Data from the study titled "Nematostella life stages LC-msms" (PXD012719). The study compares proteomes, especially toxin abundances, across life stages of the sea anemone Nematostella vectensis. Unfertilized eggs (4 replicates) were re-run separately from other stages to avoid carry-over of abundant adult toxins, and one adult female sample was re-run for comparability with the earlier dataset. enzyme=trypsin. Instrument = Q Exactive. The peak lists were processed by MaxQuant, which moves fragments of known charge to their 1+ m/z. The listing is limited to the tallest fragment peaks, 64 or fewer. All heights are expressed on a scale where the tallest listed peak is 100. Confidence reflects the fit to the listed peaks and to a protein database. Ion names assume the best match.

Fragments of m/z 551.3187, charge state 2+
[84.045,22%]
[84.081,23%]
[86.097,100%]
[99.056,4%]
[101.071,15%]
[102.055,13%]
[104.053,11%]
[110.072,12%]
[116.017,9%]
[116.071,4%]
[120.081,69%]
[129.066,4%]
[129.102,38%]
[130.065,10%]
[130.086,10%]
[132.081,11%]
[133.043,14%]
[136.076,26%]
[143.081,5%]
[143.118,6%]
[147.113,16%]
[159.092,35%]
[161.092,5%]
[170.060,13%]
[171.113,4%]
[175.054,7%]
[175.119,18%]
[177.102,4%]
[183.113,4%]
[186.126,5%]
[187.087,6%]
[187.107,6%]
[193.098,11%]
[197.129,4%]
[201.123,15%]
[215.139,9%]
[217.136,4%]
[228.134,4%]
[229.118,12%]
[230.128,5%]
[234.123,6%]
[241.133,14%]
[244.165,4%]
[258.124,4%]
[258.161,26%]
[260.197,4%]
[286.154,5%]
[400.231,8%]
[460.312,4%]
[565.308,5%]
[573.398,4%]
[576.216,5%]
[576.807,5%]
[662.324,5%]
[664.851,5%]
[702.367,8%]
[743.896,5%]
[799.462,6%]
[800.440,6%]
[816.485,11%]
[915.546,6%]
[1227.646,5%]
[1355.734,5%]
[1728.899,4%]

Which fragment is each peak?
86.097 = Imm-L/I; 129.102 = y1-H2O+; 159.092 = Imm-W; 258.161 = a2+; 84.081 = Imm-K-NH3; 84.045 = Imm-Q-NH3; 147.113 = y1+; 101.071 = Imm-Q; 816.485 = y7+; 130.086 = y1-NH3+; 400.231 = y7-NH3++; 799.462 = y7-NH3+; 915.546 = y8+; 286.154 = b2+; 260.197 = y2+; 573.398 = y5+; 460.312 = y4+

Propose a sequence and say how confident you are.
WVQDLSILK (0.99)

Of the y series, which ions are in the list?
y1, y2, y4, y5, y7 and y8.

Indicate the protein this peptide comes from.
Iodotyrosine deiodinase (v1g105379, A7S5D9), residues 144 to 152.

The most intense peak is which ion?
It is Imm-L/I at m/z 86.097: the immonium ion of leucine or isoleucine.

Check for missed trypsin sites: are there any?
None present.